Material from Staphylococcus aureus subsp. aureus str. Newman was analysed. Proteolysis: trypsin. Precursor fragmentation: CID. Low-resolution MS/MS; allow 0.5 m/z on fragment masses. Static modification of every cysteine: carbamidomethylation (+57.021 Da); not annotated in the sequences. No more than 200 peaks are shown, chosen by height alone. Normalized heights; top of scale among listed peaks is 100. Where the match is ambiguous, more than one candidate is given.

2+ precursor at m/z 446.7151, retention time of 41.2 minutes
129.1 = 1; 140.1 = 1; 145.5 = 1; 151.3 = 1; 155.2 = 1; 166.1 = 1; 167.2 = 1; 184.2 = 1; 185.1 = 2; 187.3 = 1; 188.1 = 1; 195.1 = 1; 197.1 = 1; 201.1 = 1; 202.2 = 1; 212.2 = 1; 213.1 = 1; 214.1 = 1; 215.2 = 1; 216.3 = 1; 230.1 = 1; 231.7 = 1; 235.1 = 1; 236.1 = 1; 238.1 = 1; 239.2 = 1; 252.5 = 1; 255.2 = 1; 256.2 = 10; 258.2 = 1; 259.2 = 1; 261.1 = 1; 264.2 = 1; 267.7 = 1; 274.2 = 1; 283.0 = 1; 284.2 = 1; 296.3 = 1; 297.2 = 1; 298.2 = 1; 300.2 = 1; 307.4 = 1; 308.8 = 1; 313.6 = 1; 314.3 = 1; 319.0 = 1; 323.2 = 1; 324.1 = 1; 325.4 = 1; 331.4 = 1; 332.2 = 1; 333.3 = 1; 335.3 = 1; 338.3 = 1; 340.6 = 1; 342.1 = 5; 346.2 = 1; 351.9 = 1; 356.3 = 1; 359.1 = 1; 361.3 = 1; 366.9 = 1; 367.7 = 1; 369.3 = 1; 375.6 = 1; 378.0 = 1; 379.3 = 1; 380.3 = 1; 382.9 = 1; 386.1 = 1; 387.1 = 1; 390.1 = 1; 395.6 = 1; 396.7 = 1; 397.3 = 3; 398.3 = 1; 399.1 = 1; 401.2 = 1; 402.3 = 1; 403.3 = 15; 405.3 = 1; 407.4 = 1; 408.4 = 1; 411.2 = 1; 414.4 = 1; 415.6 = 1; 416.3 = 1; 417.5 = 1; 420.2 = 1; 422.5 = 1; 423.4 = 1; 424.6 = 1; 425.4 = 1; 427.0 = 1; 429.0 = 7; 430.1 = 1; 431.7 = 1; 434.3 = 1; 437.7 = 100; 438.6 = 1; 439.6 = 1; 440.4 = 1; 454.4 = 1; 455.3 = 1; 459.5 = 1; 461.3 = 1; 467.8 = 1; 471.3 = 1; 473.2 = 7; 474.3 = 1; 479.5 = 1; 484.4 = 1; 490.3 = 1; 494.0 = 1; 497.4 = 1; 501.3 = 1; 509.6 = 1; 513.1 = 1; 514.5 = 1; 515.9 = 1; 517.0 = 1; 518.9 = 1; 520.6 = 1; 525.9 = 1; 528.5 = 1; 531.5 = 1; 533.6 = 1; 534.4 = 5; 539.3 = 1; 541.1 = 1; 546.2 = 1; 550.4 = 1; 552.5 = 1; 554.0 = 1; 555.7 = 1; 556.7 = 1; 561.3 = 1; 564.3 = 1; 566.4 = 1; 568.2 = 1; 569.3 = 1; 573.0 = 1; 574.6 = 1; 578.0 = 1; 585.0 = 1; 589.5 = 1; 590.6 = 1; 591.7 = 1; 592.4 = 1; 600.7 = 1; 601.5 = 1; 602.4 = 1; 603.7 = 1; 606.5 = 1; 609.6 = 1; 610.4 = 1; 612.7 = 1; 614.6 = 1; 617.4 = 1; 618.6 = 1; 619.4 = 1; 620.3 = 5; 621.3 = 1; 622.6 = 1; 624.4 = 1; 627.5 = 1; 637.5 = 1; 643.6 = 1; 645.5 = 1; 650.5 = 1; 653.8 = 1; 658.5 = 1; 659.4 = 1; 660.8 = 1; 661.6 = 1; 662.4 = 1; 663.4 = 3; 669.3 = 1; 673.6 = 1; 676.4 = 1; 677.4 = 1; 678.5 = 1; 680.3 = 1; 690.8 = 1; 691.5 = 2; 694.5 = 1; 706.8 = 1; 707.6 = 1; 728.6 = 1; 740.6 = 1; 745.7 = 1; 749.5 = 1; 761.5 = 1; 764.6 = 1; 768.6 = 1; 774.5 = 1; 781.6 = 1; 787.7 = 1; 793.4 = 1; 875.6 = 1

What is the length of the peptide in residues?
Its length is 7 residues.

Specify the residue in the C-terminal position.
R (arginine).

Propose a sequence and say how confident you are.
QTEMFAR[Label:13C(6)15N(4)], high

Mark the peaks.
m/z 256.2: y(2) +AR[Label:13C(6)15N(4)]
m/z 403.3: y(3) +F
m/z 534.4: y(4) +M
m/z 663.4: y(5) +E
m/z 342.1: b(3)-17
m/z 473.2: b(4)-17
m/z 620.3: b(5)-17
m/z 437.7: prec-18^2
m/z 474.3: b(4)-17 M+1
m/z 621.3: b(5)-17 M+1

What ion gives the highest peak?
The ion observed at m/z 437.7 is prec-18^2. It represents the whole peptide after loss of water.

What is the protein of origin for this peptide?
Catalase-like protein (katB, Q9L4S2), residues 87 to 93 (shared; other genes: 9).